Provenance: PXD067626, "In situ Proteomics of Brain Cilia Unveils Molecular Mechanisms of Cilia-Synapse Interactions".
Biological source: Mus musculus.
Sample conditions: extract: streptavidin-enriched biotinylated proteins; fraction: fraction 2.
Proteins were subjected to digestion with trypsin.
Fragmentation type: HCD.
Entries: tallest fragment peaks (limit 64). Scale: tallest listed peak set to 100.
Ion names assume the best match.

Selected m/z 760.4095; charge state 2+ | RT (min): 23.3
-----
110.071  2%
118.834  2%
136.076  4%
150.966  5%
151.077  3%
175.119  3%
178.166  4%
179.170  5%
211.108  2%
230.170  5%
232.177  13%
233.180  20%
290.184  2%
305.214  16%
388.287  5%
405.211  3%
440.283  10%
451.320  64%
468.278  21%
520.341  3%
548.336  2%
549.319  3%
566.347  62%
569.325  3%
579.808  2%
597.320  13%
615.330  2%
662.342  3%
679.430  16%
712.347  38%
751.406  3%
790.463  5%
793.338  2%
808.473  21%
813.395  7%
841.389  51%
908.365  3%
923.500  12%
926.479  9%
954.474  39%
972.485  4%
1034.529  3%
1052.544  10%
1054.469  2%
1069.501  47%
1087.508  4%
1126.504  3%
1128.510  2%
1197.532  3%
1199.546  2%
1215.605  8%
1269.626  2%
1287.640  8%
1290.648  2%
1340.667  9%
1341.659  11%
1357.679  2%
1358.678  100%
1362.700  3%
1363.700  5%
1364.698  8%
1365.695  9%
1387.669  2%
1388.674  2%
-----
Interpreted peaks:
y1 +K[+304.2071] 451.320
y2 +N[+0.9840] 566.347
y3 +I 679.430
y4 +E 808.473
y5 +D 923.500
y6 +E 1052.544
b1 +[+304.2071]-Y 468.278
b2 +E 597.320
b3 +D 712.347
b4 +E 841.389
b5 +I 954.474
b6 +N[+0.9840] 1069.501
y2-H2O 548.336
y2-NH3 549.319
y4-H2O 790.463
y6-H2O 1034.529
a1 440.283
a2 569.325
a4 813.395
a5 926.479
precursor-H2O^2+ 751.406
immonium Y 136.076
tag ion 305.214
Likeliest peptide: [+304.2071]-YEDEIN[+0.9840]K[+304.2071] (very high, 99%)
Molecular formula: C55[13C]14H108N10[15N]4O23 | Share of listed intensity explained: 62% | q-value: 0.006 | Order not shown by the fragments: none